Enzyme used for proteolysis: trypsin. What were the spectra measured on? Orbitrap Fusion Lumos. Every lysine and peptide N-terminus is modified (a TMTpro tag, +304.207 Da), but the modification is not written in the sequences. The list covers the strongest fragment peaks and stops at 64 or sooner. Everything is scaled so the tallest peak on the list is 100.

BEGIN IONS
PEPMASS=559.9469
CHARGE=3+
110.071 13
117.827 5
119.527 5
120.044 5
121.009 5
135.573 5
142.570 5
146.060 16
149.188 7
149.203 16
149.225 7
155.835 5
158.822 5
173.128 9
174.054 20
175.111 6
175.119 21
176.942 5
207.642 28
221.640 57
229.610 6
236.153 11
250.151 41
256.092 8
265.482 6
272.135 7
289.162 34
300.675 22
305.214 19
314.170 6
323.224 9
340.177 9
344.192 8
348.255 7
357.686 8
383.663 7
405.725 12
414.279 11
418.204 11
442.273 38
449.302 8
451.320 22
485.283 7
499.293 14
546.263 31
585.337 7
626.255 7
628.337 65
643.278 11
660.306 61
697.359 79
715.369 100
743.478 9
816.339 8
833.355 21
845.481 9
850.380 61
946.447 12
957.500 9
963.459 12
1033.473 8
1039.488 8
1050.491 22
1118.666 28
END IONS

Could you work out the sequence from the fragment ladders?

The neutral mass is 1676.819 Da for the 3+ precursor at m/z 559.9469.

y series, reading in from the C-terminus, initial value water plus a proton (19.018):
y1 175.119: +156.101 = R
y2 289.162: +114.043 = N
y3 418.204: +129.042 = E
y4 546.263: +128.059 = Q
y5 660.306: +114.043 = N
y6 850.380: +190.074 = W(+3.99)
y7 963.459: +113.079 = L/I
y8 1050.491: +87.032 = S
From the final y ion to the whole peptide (MH+): 627.34 = possibly H + W, after taking off the terminal +304.21

b-ion ladder, read starting at the N-terminus, from a single proton (1.007):
b1 442.273: +441.266 = H with the terminal +304.21
b2 499.293: +57.020 = G
b3 628.337: +129.044 = E
b4 715.369: +87.032 = S

The assignment is HGESLW[Trp->Kynurenin]NQENR, and calculation gives its mass as 1676.819 Da. The ladders do not distinguish L from I.

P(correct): 90%
Annotation: immonium H (110.071), y(1) (175.119), b(1)++ (221.640), b(2)++ (250.151), y(2)-NH3 (272.135), y(2) (289.162), cleaved tag (305.214), b(5)-H2O++ (405.725), a(1) (414.279), y(3) (418.204), b(1) (442.273), b(2) (499.293), y(4) (546.263), b(3) (628.337), y(5)-NH3 (643.278), y(5) (660.306), b(4)-H2O (697.359), b(4) (715.369), y(6)-NH3 (833.355), y(6) (850.380), y(7) (963.459), y(8)-NH3 (1033.473), y(8) (1050.491)